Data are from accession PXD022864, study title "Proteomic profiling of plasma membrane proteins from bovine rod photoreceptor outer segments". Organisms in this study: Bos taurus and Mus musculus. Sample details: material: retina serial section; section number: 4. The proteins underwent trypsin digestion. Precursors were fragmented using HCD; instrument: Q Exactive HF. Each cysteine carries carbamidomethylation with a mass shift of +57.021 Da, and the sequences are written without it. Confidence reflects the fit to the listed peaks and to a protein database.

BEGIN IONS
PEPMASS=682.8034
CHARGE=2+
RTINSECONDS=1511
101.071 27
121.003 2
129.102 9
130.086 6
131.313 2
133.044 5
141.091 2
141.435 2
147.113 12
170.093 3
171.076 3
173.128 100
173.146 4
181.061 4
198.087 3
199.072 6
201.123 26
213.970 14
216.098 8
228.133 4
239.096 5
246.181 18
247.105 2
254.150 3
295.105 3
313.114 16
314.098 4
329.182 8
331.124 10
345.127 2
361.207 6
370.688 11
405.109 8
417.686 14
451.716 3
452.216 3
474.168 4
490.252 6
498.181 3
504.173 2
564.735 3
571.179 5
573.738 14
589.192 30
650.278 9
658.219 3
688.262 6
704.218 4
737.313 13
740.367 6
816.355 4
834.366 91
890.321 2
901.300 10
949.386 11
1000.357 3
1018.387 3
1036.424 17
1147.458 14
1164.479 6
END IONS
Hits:
#1 TVQSDPSCEDVK (prob. 99%)
Modifications: only the fixed ones
Molecular formula: C54H89N15O24S
Calculated mass: 1363.5926 Da
Mass error: -0.2 ppm
Share of listed intensity explained: 81%
Source protein: Isoform 2 of ADP-ribosylation factor-like protein 6 (Arl6, O88848-2)
Organism: Mus musculus
Neutral mass: 1363.592 Da
Order not shown by the fragments: T1-V2
Fragment matches: 147.113 = y1 | 246.181 = y2 | 361.207 = y3 | 490.252 = y4 | 650.278 = y5 | 737.313 = y6 | 834.366 = y7 | 417.686 = y7²⁺ | 949.386 = y8 | 1036.424 = y9 | 1164.479 = y10 | 201.123 = b2 | 329.182 = b3 | 129.102 = y1-H2O | 130.086 = y1-NH3 | 816.355 = y7-H2O | 1147.458 = y10-NH3 | 573.738 = y10-H2O²⁺ | 173.128 = a2 | 198.087 = int. QS-H2O | 216.098 = int. QS | 228.133 = int. VQ | 313.114 = int. QSD-H2O | 331.124 = int. QSD | 405.109 = int. CED | 474.168 = int. PSCE | 504.173 = int. CEDV | 589.192 = int. PSCED | 688.262 = int. PSCEDV | 101.071 = imm Q | 133.044 = imm C(cam)